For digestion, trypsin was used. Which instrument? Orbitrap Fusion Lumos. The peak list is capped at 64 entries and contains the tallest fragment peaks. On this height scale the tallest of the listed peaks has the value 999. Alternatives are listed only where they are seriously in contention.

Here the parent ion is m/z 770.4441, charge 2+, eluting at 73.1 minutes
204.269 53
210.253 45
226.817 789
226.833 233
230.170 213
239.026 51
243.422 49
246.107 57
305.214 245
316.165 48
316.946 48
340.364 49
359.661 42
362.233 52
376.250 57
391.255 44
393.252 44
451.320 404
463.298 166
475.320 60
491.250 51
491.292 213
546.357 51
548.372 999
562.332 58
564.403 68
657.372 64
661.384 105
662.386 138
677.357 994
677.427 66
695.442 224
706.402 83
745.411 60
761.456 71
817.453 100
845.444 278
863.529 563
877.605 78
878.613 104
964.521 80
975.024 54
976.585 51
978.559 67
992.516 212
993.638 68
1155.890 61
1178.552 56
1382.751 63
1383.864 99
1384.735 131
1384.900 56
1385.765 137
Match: [TMTpro]-WADPAFPK[TMTpro]
How sure: confident, 99%
Alternative assignments: nothing close
Cleavages seen: 6 of 7
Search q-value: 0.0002
Stretches of unproven order: P4-A5
Matched peaks: 548.372 [y2]; 677.357 [b3]; 863.529 [y5]; 451.320 [y1]; 845.444 [b5]; 305.214 [intact tag]; 695.442 [y3]; 491.292 [b1]; 992.516 [b6]; 463.298 [a1]; 817.453 [a5]; 964.521 [a6]; 978.559 [y6]; 677.427 [y3-H2O]; 562.332 [b2]; 316.165 [int(PAF)]